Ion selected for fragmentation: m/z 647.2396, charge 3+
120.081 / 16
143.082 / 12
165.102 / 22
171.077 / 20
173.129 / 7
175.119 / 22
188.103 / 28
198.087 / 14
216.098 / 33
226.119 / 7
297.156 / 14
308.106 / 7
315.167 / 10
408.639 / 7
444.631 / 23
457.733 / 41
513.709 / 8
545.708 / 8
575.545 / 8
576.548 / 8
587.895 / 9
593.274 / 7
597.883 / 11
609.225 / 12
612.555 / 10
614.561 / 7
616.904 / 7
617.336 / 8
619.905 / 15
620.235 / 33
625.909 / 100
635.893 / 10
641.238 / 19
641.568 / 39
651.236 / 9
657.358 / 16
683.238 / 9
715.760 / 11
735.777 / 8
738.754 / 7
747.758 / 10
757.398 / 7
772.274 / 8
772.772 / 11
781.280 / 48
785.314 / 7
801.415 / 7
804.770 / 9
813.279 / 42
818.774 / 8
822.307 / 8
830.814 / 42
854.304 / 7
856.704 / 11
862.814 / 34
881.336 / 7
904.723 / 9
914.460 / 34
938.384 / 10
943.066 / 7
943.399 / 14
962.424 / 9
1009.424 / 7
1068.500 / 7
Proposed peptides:
1. NTVMEC(cam)DAC(cam)GM(ox)QQSVR, carrying a calcium ion in place of two protons (+37.947 Da) at an undetermined site (prob. 40%)
Measured neutral mass: 1938.697 Da
Ion assignments: 175.12 (y1) | 188.10 (a2) | 198.09 (b2-H2O) | 216.10 (b2) | 297.16 (b3-H2O) | 315.17 (b3) | 575.55 (y14(3+)) | 609.23 (y15(3+)) | 617.34 (y5) | 625.91 (precursor-CH4SO(3+)) | 641.24 (precursor-H2O(3+)) | 641.57 (precursor-NH3(3+)) | 651.24 (y11-CH4SO(2+)) | 683.24 (y11(2+)) | 715.76 (y12-CH4SO(2+)) | 738.75 (y12-H2O(2+)) | 747.76 (y12(2+)) | 757.40 (y7-CH4SO) | 781.28 (y13-CH4SO(2+)) | 804.77 (y13-NH3(2+)) | 813.28 (y13(2+)) | 830.81 (y14-CH4SO(2+)) | 854.30 (y14-NH3(2+)) | 862.81 (y14(2+))

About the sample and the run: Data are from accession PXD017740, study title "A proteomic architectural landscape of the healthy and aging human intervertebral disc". The sample under study is from Homo sapiens. Conditions of this sample: material: intervertebral disc; extract: 4M guanidine hydrochloride extract, tryptic peptides; fraction: high pH reversed-phase fraction 2. The proteins were cleaved with trypsin. Measured on Orbitrap Fusion Lumos (HCD).